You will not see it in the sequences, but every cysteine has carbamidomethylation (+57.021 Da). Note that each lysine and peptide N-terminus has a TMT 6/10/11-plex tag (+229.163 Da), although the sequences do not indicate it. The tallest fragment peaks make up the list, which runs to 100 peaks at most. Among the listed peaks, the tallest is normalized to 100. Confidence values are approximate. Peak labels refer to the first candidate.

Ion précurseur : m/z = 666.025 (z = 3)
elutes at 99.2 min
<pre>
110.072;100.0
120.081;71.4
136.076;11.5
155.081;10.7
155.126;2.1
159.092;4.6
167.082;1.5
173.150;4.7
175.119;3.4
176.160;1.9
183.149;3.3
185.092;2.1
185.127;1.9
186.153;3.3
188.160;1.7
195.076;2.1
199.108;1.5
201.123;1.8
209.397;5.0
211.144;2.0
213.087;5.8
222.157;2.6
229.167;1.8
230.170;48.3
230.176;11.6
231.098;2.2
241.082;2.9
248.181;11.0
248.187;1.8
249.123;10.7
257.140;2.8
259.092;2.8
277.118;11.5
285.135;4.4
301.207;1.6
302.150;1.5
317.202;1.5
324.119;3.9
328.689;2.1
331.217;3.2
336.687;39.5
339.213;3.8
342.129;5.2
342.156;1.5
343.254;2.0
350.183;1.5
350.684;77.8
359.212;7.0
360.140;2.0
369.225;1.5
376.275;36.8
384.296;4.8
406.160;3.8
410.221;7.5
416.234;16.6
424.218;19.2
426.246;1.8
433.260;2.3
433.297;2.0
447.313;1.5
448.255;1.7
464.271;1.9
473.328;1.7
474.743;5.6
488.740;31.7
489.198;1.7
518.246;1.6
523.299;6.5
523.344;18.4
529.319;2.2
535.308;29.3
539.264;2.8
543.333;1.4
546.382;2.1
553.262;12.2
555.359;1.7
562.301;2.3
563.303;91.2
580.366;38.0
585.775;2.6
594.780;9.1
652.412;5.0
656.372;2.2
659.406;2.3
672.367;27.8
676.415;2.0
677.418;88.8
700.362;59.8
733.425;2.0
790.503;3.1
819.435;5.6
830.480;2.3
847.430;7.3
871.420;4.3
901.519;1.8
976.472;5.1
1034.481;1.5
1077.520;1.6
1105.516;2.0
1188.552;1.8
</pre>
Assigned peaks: immonium H (110.072), b3 (563.303), y4 (677.418), b4++ (350.684), immonium F (120.081), b4 (700.362), cleaved tag (230.170), y3 (580.366), y1 (376.275), b6++ (488.740), a3 (535.308), a4 (672.367), b5++ (424.218), y2 (523.344), b2 (416.234), b7++ (553.262), int. FE (277.118), int. PG (155.081), int. FE-CO (249.123), b8-H2O++ (594.780), b5 (847.430), b1 (359.212), int. ET-H2O (213.087), y12++ (819.435), int. EET-H2O (342.129), b6 (976.472), int. FH (285.135), y4++ (339.213), int. FEE (406.160), int. LP-CO (183.149), a1 (331.217), y5 (790.503), int. EE-H2O (241.082), int. EE (259.092), int. FH-CO (257.140), y4-H2O (659.406), int. ET (231.098), b7 (1105.516), int. EET (360.140), int. LP (211.144), b8-H2O (1188.552), a7 (1077.520), int. GFH (342.156), int. PGF (302.150)
Peptide call: EGFHFEETLPGFK (confidence 0.99)
Bonds covered: 12 of 12 | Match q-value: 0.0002 | Protein's organism: Homo sapiens

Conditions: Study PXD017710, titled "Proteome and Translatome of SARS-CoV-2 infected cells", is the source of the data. This one is from Homo sapiens. Experimental condition: run type: fraction series; material: cells; fraction: 5. Peptides were produced with trypsin as the protease. Fragmentation was carried out by HCD, with Q Exactive HF as the instrument.